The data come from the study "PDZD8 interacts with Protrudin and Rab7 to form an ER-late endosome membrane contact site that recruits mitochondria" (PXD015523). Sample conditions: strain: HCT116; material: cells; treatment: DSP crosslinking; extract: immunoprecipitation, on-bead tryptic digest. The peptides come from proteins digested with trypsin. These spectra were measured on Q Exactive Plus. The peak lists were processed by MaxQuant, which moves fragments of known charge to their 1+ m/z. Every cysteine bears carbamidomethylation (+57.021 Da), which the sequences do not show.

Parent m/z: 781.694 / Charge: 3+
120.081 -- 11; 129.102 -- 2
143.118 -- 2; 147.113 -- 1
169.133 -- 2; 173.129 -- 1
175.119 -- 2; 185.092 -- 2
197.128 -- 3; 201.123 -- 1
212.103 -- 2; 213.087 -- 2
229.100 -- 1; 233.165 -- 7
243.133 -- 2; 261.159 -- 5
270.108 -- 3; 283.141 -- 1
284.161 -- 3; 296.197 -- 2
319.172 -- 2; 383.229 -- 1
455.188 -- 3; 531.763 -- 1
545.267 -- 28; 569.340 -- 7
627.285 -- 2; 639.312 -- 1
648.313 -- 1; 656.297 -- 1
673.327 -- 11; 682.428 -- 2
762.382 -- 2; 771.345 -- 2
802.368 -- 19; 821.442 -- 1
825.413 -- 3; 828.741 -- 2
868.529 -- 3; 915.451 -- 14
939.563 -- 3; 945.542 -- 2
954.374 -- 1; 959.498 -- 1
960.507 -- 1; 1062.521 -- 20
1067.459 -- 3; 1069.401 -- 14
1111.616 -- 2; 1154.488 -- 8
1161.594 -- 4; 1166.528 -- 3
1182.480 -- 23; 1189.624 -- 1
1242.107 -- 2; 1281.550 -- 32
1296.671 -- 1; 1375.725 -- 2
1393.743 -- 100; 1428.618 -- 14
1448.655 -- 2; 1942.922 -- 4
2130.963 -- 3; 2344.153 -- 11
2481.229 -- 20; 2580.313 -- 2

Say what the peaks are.
* 175.119 = y1
* 319.172 = y3
* 545.267 = y5
* 673.327 = y6
* 802.368 = y7
* 915.451 = y8
* 1062.521 = y9
* 531.763 = y9++
* 1161.594 = y10
* 1942.922 = y17
* 213.087 = b2
* 270.108 = b3
* 954.374 = b9
* 1069.401 = b10
* 1182.480 = b11
* 1281.550 = b12
* 1428.618 = b13
* 656.297 = y6-NH3
* 185.092 = a2
* 1154.488 = a11
* 233.165 = int. FL-CO
* 243.133 = int. LE
* 261.159 = int. FL
* 120.081 = immonium F

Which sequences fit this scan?
  DPGMSQSHNDLVFLEQPEGSR (almost certain, 99%)

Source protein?
C2 domain-containing protein 2 (C2CD2, Q9Y426), residues 643 to 663.

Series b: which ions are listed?
b2, b3, b9, b10, b11, b12 and b13.